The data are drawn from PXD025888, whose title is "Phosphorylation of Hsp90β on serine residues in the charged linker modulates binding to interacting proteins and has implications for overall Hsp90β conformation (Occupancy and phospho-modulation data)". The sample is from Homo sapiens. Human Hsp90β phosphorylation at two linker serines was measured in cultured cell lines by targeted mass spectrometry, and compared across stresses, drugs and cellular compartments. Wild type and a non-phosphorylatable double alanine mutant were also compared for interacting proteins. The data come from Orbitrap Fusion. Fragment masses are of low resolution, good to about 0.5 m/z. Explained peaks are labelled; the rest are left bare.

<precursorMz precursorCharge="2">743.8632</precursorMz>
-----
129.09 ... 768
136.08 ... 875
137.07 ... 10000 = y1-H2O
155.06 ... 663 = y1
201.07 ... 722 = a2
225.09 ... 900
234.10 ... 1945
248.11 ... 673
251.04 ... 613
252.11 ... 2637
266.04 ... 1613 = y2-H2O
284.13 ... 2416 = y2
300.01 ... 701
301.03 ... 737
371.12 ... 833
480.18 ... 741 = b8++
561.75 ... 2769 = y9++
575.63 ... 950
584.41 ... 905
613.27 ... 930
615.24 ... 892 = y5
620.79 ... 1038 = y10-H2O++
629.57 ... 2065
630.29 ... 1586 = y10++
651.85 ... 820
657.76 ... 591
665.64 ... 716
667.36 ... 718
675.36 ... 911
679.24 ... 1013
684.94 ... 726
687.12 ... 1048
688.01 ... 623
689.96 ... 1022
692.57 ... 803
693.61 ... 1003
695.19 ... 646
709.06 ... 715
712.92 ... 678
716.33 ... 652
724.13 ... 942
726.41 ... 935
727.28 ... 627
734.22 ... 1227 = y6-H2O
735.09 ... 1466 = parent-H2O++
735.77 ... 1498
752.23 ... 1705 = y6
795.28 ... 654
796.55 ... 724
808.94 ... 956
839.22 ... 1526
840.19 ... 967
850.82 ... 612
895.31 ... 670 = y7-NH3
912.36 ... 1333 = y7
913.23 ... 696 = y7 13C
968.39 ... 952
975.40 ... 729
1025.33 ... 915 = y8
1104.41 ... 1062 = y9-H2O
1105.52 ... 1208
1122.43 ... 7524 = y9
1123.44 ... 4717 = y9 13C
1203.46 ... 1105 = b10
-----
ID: IDK[+8.0142]PLC[+57.0215]HSEDEK[+8.0142], 0.99
Modifications: a heavy SILAC label on K3, carbamidomethylation on C6 and a heavy SILAC label on K12
Precursor error: +0.9 ppm
Intensity explained: 53%
Protein: Stromal interaction molecule 1 (STIM1, Q13586)
Location: 51-62
Measured neutral mass: 1485.712 Da